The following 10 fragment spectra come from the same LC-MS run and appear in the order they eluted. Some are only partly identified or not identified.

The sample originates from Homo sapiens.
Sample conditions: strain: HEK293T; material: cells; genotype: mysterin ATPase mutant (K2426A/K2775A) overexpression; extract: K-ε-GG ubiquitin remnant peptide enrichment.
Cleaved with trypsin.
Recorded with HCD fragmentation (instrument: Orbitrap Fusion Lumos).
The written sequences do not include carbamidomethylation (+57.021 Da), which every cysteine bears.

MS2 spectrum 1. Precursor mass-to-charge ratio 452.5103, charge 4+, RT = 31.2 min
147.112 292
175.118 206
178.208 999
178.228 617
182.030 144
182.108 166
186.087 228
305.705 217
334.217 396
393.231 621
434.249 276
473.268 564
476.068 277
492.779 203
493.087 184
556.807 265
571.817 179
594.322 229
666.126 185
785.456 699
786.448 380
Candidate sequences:
1. K[+114.0429]PQKVAGGAAPSKPASAK | 0.55
2. KPQK[+114.0429]VAGGAAPSKPASAK | 0.35
Ion assignments, assuming the first: y8 785.46, y8++ 393.23, y5 473.27, b16-H2O++ 786.45, y1 147.11, y13++ 556.81, internal AGG 186.09, y11++ 492.78

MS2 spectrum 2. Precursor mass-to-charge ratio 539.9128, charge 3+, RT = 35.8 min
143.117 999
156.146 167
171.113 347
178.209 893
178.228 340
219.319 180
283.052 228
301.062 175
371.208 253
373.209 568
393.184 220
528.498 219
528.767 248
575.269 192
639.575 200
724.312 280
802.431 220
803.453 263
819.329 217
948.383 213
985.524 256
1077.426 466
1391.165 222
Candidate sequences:
1. AVAGK[+114.0429]EEEDSDPEK | 0.90
Monoisotopic mass: 1616.7166 Da
Intensity explained: 45%
Bond coverage: 5 of 13
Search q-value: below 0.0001
Order not shown by the fragments: A1-V2, A3-K5, E7-D9, S10-D11, P12-K14
Ion assignments: a2 143.12, y3 373.21, y9 1077.43, b2 171.11, y12++ 724.31, internal AGK[+114.0429] 371.21, y8 948.38, y5 575.27

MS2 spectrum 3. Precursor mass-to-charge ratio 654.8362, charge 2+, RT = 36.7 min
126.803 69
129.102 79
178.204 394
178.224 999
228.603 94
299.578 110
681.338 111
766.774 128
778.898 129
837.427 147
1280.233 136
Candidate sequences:
1. QTK[+114.0429]GVGASGSFR | 0.60
Ion assignments: y9 837.43, y7 681.34

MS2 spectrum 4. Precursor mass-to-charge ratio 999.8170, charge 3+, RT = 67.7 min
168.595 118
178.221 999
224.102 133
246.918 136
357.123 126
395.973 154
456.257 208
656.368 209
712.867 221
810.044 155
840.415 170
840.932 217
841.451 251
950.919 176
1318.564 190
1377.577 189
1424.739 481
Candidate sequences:
1. NQK[+114.0429]EATNTTSEPSAPSQDLLDLSPSPR | 0.60
Ion assignments: y13 1424.74, y13++ 712.87, y6 656.37, y4 456.26, b11 1318.56, y16++ 840.42

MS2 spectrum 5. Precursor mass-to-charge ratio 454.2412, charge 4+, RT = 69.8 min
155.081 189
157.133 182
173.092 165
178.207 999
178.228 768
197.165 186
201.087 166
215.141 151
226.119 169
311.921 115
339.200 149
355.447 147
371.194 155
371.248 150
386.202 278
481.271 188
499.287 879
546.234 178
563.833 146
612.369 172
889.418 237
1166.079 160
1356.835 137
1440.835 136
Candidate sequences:
1. KQELLEALTK[+114.0429]HFQD | 0.90
Monoisotopic mass: 1812.9370 Da
Intensity explained: 34%
Bond coverage: 5 of 13
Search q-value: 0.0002
Order not shown by the fragments: K1-E3, E6-L8, T9-K10, H11-D14
Ion assignments: b4 499.29, b3 386.20, y6 889.42, b4-H2O 481.27, y4 546.23, b5 612.37, internal QEL 371.19

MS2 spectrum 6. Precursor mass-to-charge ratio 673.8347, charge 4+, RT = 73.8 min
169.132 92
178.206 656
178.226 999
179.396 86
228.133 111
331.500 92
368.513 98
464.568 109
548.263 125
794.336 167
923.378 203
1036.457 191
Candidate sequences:
1. LNVTEQEK[+114.0429]IDKLMIEMDGTENK | 0.30
2. LNVTEQEKIDK[+114.0429]LMIEMDGTENK | 0.30
Ion assignments, assuming the first: y8 923.38, y9 1036.46, y7 794.34, y5 548.26, b2 228.13

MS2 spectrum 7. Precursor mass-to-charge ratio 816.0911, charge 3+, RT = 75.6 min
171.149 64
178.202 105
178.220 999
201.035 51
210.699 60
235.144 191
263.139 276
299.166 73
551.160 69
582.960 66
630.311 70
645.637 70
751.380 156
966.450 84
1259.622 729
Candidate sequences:
1. YVVVDAAGAVK[+114.0429]PQCCVDIVIR | 0.60
Ion assignments: y10 1259.62, b2 263.14, a2 235.14, y11++ 751.38, y10++ 630.31

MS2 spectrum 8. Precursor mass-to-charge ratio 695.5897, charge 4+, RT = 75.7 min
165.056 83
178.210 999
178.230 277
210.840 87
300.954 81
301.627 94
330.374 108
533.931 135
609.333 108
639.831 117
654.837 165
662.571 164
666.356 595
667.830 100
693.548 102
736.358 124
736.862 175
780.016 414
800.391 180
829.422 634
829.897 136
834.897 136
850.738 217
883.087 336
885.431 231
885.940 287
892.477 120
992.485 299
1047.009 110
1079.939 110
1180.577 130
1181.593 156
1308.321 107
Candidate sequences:
1. HVNIDHLHVGWYQSTYYGSFVTR | 0.90
Monoisotopic mass: 2778.3303 Da
Intensity explained: 45%
Bond coverage: 7 of 22
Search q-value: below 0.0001
Order not shown by the fragments: H1-L7, H8-W11, S14-T15, S19-R23
Ion assignments: b7 829.42, y6 666.36, y8 992.49, b15-H2O++ iso1 885.94, b15-H2O++ 885.43, b13++ 800.39, b12++ iso1 736.86, b11++ 654.84, b14-H2O++ 834.90, b13+++ 533.93, y10 1180.58, b12++ 736.36, y5 609.33

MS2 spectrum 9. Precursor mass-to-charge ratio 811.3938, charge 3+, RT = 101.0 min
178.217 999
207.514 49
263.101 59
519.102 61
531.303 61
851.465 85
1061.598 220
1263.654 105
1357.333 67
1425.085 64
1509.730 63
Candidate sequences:
1. QCCVLFDFVSDPLSDLK[+114.0429]FK | 0.55
Ion assignments: y8 1061.60, y10 1263.65, y6 851.47, y8++ 531.30

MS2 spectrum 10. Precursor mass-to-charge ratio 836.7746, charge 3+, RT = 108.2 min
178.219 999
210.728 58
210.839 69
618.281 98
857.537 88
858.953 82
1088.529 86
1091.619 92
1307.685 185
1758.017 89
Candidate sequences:
1. VM[+15.9949]EELPLM[+15.9949]LLSEFSLVDK[+114.0429]LR | 0.90
Monoisotopic mass: 2507.3015 Da
Intensity explained: 30%
Bond coverage: 5 of 19
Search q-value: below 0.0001
Order not shown by the fragments: V1-L5, P6-L9, S11-E12, F13-S14, L15-R20
Ion assignments: y10 1307.69, b5 618.28, y8 1091.62, y6 857.54, b9 1088.53